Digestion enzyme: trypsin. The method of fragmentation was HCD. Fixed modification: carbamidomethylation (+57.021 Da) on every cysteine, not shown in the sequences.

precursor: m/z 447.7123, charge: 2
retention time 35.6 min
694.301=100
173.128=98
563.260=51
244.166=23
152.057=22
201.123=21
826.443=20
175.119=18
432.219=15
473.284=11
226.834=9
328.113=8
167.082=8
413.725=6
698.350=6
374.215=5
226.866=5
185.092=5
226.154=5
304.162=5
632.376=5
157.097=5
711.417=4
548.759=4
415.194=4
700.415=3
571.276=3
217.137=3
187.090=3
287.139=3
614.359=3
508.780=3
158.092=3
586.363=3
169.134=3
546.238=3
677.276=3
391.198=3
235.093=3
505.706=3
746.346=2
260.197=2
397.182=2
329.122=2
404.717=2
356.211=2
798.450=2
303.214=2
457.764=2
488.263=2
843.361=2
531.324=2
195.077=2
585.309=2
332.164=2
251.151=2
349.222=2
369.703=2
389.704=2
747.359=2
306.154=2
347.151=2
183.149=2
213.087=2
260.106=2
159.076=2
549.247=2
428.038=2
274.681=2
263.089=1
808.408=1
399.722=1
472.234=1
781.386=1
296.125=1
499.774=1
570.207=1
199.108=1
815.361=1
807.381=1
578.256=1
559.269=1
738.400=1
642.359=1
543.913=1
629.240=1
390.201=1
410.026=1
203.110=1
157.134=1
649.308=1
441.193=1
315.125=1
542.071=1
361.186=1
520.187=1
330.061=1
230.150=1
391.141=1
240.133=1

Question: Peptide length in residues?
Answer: It has 7 residues.

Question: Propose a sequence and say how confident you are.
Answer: SLMMQER
How sure: 99%
Competing matches: none

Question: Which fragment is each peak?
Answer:
175.119 → y1
304.162 → y2
432.219 → y3
563.260 → y4
694.301 → y5
807.381 → y6
201.123 → b2
332.164 → b3
158.092 → y1-NH3
287.139 → y2-NH3
415.194 → y3-NH3
546.238 → y4-NH3
677.276 → y5-NH3
173.128 → a2
235.093 → internal-MM-CO
260.106 → internal-MQ
263.089 → internal-MM
520.187 → internal-MMQE

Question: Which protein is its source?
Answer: Ribonucleoside-diphosphate reductase 1 subunit alpha (nrdA, P00452), residues 400 to 406.

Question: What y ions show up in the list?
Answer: y1, y2, y3, y4, y5 and y6.